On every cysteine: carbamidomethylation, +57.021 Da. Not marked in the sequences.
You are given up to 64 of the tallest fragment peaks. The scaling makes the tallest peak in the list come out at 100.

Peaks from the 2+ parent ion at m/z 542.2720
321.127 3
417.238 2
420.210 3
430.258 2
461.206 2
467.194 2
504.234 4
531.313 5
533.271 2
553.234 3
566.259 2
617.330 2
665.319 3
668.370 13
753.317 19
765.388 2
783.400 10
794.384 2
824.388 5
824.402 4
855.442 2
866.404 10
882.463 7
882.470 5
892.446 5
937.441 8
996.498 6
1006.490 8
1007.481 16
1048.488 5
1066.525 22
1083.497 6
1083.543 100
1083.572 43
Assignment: SNVDHAEIAK, 0.90
PTMs: none
Molecular formula: C45H74N14O17
Precursor mass error: -5.7 ppm
Share of listed intensity explained: 55%
Order taken from the database: A6-E7
Fragment matches: 1083.543 (precursor); 753.317 (b7); 668.370 (y6); 866.404 (b8); 783.400 (y7); 937.441 (b9); 996.498 (y9); 882.470 (y8); 531.313 (y5); 553.234 (b5); 765.388 (y7-H2O); 533.271 (precursor-H2O++)

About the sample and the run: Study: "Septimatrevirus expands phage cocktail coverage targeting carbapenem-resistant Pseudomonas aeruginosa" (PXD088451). Digestion: trypsin. Analysis was carried out on timsTOF HT.